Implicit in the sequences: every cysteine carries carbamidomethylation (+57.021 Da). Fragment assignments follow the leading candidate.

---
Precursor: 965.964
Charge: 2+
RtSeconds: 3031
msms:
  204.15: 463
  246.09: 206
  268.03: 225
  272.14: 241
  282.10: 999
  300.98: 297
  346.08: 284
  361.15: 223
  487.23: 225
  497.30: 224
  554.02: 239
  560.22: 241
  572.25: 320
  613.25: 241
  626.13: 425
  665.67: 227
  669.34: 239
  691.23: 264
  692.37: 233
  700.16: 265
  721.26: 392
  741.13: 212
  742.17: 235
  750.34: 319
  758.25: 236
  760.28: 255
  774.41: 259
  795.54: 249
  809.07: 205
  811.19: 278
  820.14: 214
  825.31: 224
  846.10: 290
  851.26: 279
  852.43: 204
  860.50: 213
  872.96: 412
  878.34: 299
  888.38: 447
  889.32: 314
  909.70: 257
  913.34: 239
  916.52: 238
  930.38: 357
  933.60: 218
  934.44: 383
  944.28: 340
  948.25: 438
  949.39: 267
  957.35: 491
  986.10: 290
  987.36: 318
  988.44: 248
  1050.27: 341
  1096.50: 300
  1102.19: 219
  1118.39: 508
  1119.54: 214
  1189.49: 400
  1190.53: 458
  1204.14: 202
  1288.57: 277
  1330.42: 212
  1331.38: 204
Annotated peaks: y2 (282.10), a6 (487.23), y5 (613.25), b7-NH3 (626.13), b8 or y6-H2O (742.17), y6 (760.28), y7 (888.38), y7 M+1 (889.32), b10 (944.28), precursor-H2O++ (957.35), y8 (987.36), y8 M+1 (988.44), y9 (1118.39), y9 M+1 (1119.54), y10 (1189.49), y11 (1288.57)
Possible peptides: {"IGADGTQVAMVQFTDDPR(+10.01)": "99%"}
Calculated mass: 1929.9130 Da
Share of listed intensity explained: 31%

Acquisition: Taxonomy: Sus scrofa domesticus. Porcine articular cartilage explants were injured (cut) or left uninjured and cultured to study how damaged cartilage surfaces integrate. Newly synthesized proteins were labelled by pulsed SILAC (heavy arginine and lysine for 7 days after a light pre-culture) and the integration tissue was analysed by proteomics. Sample details: material: articular cartilage explant; medium: SILAC DMEM with 10% dialyzed FBS, heavy arginine and lysine. Peptides were produced with trypsin as the protease. Acquired on Orbitrap Fusion Lumos with HCD. Fragment m/z values are accurate only to about 0.5.